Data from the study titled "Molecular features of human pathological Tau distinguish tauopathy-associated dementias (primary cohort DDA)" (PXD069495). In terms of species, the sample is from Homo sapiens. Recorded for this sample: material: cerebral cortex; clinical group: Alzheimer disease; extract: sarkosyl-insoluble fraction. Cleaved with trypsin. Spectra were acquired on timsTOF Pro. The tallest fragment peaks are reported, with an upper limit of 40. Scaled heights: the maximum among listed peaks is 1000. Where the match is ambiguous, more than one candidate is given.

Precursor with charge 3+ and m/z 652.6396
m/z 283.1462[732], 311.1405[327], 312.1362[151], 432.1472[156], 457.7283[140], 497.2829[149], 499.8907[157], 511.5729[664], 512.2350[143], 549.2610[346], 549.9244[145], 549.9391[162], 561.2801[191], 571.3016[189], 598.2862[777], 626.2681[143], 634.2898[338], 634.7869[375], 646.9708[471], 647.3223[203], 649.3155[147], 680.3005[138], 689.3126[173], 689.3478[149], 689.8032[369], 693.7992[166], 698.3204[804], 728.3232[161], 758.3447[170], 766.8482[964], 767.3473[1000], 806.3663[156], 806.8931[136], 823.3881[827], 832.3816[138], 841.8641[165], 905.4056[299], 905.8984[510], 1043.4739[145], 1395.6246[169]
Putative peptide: YFLHQSHEEREH(ox)AEK
Probability correct: 0.60
Other possibilities: something else, 0.40
Observed mass: 1954.897 Da
Marked peaks:
| m/z | ion |
|---|---|
| 283.1462 | a2 |
| 311.1405 | b2 |
| 457.7283 | y7++ |
| 549.2610 | y13+++ |
| 561.2801 | b4 |
| 598.2862 | y14+++ |
| 634.2898 | y10++ |
| 634.7869 | y10++ 13C |
| 646.9708 | precursor-NH3+++ |
| 689.3126 | y11-H2O++ |
| 689.3478 | b5 |
| 689.8032 | y11-NH3++ |
| 698.3204 | y11++ |
| 758.3447 | y12-NH3++ |
| 766.8482 | y12++ |
| 767.3473 | y12++ 13C |
| 823.3881 | y13++ |
| 832.3816 | b13-NH3++ |
| 905.4056 | b14++ |
| 1043.4739 | y8 |
| 1395.6246 | y11 |